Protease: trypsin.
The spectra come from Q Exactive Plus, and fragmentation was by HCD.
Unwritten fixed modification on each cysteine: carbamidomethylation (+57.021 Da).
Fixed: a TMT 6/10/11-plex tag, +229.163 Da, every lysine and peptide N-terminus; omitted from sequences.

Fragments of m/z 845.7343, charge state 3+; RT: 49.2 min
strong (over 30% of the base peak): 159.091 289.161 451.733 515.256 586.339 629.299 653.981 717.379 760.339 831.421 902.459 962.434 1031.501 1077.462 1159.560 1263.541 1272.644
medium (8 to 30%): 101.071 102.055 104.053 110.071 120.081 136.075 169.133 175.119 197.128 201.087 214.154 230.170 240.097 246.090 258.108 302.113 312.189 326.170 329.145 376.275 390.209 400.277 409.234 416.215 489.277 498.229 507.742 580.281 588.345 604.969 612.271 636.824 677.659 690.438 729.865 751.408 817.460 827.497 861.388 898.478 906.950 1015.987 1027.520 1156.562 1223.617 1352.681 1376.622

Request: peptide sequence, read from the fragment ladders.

The uncharged mass of the precursor at m/z 845.7343 (3+) is 2534.181 Da.

From the C-terminus, the y series, with water plus one proton (19.018) as its origin:
y1 175.119: +156.101 = R
y2 289.161: +114.042 = N
y4 515.256: +226.095 = a gap that fits E + P (order open)
y5 629.299: +114.043 = N
y6 760.339: +131.040 = M
y7 861.388: +101.049 = T
y8 962.434: +101.046 = T
y9 1077.462: +115.028 = D
y10 1263.541: +186.079 = W
y11 1376.622: +113.081 = L/I
Gap between the last y ion and the whole peptide (MH+): 1158.57 = a gap of unknown composition

With a proton (1.007) as the starting point, the b ladder from the N-terminus reads:
b2 400.277: +399.270 = a gap that fits A + V, or G + L/I, after taking off the terminal +229.16 (order open)
b(n) 586.339: +186.062 = a gap that fits W, or A + D, or E + G (order open)
b(n) 717.379: +131.040 = M
b(n) 831.421: +114.042 = N
b(n) 902.459: +71.038 = A
b(n) 1031.501: +129.042 = E
b(n) 1159.560: +128.059 = Q
b(n) 1272.644: +113.084 = L/I

So far the sequence reads <gap 399.270><gap 186.062>MNAEQLWDTTMN<gap 226.095>NR, with masses in place of the unread parts. L = Leu or Ile.

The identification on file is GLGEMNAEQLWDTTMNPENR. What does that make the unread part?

[TMT6plex]-GL accounts for the 399.270 gap (calc. 399.268).
GE accounts for the 186.062 gap (calc. 186.064).
PE accounts for the 226.095 gap (calc. 226.095).
Peptide mass: 2534.173 Da (calculated).

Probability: 99%
Matched peaks: 515.256 (y4), 159.091 (imm(W)), 1077.462 (y9), 586.339 (b4), 629.299 (y5), 1159.560 (b9), 1263.541 (y10), 831.421 (b6), 902.459 (b7), 1031.501 (b8), 962.434 (y8), 717.379 (b5), 760.339 (y6), 1272.644 (b10), 289.161 (y2), 861.388 (y7), 175.119 (y1), 258.108 (int. EQ), 201.087 (int. AE), 104.053 (imm(M)), 240.097 (int. EQ-H2O), 246.090 (int. MN), 230.170 (cleaved tag), 101.071 (imm(Q)), 102.055 (imm(E)), 498.229 (y4-NH3), 302.113 (int. WD), 400.277 (b2), 612.271 (y5-NH3), 1376.622 (y11), 329.145 (int. AEQ)
Another precursor seems to contribute: LVFTHPFEAGHTMDM[Oxidation]APVEEFYVVSQR (4+), giving 390.209 (y3), 489.277 (y4), 588.345 (y5), 690.438 (b4), 751.408 (y6), 827.497 (b5), 898.478 (y7), 1027.520 (y8), 1156.562 (y9), 1352.681 (y11)